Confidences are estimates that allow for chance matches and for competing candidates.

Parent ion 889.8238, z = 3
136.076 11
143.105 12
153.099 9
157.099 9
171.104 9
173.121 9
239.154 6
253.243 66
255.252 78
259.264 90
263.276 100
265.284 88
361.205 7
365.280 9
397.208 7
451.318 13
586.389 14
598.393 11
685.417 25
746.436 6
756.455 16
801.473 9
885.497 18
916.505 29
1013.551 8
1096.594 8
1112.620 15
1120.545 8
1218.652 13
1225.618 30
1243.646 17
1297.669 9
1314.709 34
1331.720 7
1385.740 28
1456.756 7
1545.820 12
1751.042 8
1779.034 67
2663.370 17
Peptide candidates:
1) [TMTpro]-APITNDPTEAAAVGAVEASFK[TMTpro] (prob. 0.99)
Modified residues: a TMTpro tag on the N-terminus and a TMTpro tag on K21
Mass error: +3.1 ppm
Matched intensity: 27%
Neutral mass: 2666.450 Da
Cleavage: one end was not made by the enzyme
Interpreted peaks:
136.076 11 n/a
143.105 12 n/a
153.099 9 n/a
157.099 9 n/a
171.104 9 n/a
173.121 9 n/a
239.154 6 n/a
253.243 66 n/a
255.252 78 n/a
259.264 90 n/a
263.276 100 n/a
265.284 88 n/a
361.205 7 n/a
365.280 9 n/a
397.208 7 n/a
451.318 13 y1
586.389 14 b3
598.393 11 y2
685.417 25 y3
746.436 6 n/a
756.455 16 y4
801.473 9 b5
885.497 18 y5
916.505 29 b6
1013.551 8 b7
1096.594 8 b8-H2O
1112.620 15 y8
1120.545 8 n/a
1218.652 13 n/a
1225.618 30 b9-H2O
1243.646 17 b9
1297.669 9 b10-NH3
1314.709 34 n/a
1331.720 7 n/a
1385.740 28 b11
1456.756 7 b12
1545.820 12 n/a
1751.042 8 n/a
1779.034 67 n/a
2663.370 17 n/a

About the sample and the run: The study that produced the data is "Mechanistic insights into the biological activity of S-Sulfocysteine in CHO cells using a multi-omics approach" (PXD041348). Sample source (organism): Cricetulus griseus. The sample: run type: fraction series; strain: CHO-K1 GS; material: cells; extract: tryptic peptides, high pH reversed-phase fraction; fraction: fraction 3. The enzyme used for digestion was trypsin. Data were collected on timsTOF Pro.